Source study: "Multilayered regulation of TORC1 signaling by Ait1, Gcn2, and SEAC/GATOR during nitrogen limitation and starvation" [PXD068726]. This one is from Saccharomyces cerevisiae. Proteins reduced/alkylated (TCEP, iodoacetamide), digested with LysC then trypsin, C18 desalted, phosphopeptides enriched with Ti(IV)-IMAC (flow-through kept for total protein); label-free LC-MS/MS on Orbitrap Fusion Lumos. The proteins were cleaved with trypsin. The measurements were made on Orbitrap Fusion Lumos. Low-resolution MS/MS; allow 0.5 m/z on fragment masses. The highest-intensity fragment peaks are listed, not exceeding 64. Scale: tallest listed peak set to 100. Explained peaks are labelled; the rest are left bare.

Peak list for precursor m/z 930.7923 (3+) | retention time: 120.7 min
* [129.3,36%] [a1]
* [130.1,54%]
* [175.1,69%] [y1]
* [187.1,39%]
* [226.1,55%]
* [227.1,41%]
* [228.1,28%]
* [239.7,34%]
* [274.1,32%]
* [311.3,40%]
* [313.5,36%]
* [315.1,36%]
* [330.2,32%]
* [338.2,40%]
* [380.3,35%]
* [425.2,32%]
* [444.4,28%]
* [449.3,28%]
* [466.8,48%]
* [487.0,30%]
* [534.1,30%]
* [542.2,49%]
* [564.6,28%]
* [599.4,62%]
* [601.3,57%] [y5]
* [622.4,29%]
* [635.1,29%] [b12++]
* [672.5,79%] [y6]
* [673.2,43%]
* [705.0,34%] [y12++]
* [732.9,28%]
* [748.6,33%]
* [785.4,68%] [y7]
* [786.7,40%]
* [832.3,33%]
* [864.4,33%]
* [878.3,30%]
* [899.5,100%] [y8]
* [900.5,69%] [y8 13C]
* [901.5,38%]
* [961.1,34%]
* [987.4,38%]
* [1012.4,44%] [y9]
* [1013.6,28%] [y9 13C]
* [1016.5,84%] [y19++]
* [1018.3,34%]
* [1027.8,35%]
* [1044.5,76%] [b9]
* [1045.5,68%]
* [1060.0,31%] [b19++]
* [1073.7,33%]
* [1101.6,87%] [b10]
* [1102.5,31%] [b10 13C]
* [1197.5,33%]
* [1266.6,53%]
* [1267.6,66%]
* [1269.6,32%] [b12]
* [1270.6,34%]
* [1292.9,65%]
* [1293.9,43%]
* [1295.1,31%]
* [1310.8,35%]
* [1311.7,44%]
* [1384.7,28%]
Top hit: RC[Carbamidomethyl]QDEANGIGPALTS[Phospho]QINIANLQAR
Confidence: fair, 65%
Competing matches: RC[Carbamidomethyl]QDEANGIGPALT[Phospho]SQINIANLQAR - speculative, 35%
The fragments leave the site open.
Protein: Magnesium transporter ALR1 (ALR1, Q08269)
Residues: 635-659
Taxon: Saccharomyces cerevisiae